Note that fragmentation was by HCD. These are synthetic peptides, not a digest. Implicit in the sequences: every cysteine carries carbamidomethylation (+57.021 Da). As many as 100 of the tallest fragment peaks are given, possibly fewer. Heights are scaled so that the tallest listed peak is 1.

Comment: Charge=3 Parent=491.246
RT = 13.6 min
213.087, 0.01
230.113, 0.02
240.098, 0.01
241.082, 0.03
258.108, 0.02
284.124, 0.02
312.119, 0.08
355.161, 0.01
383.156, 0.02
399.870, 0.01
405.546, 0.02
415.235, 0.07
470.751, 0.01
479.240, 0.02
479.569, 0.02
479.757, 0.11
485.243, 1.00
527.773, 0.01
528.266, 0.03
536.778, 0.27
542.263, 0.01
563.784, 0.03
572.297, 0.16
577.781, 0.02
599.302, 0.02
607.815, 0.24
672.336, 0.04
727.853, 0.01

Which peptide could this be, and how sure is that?
QEAANESNTRVPR (99%)

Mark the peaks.
485.243 [prec-H2O^3+]; 536.778 [y9^2+]; 607.815 [y11^2+]; 572.297 [y10^2+]; 479.757 [y8^2+]; 312.119 [b3-NH3]; 415.235 [y7^2+]; 672.336 [y12^2+]; 528.266 [y9-NH3^2+]; 241.082 [b2-NH3]; 563.784 [y10-NH3^2+]; 258.108 [b2]; 599.302 [y11-NH3^2+]; 383.156 [b4-NH3]; 230.113 [a2]; 405.546 [y11^3+]; 470.751 [y8-H2O^2+]; 240.098 [b2-H2O]; 527.773 [y9-H2O^2+]